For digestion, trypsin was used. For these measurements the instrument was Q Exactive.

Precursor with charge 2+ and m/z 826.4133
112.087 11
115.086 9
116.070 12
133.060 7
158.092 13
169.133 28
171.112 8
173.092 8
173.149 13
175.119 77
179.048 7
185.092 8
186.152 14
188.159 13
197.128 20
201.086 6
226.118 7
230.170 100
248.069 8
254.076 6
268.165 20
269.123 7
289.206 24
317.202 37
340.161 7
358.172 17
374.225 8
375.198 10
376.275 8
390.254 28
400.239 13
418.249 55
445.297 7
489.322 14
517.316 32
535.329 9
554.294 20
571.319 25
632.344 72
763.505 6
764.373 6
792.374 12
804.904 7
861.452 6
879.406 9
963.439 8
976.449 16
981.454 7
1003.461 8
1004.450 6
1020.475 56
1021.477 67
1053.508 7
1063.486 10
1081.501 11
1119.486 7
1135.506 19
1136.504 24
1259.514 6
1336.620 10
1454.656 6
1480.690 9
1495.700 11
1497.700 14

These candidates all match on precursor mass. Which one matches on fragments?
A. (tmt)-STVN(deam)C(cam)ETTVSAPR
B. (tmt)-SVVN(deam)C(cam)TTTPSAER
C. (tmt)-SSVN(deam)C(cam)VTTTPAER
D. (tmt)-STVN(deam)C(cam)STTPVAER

(D)

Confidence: 0.99
Peak annotations: 175.119 y1; 375.198 y3; 571.319 y5; 1020.475 y9; 1135.506 y10; 317.202 b1; 418.249 b2; 517.316 b3; 632.344 b4; 792.374 b5; 879.406 b6; 1081.501 b8; 158.092 y1-NH3; 358.172 y3-NH3; 554.294 y5-NH3; 400.239 b2-H2O; 1063.486 b8-H2O; 289.206 a1; 390.254 a2; 489.322 a3; 1053.508 a8; 169.133 int PV-CO; 171.112 int VA; 173.092 int AE-CO; 197.128 int PV; 201.086 int AE; 248.069 int C(cam)S; 268.165 int PVA; 112.087 imm R-NH3; 230.170 tag ion; 1021.477 y9 isotope; 1136.504 y10 isotope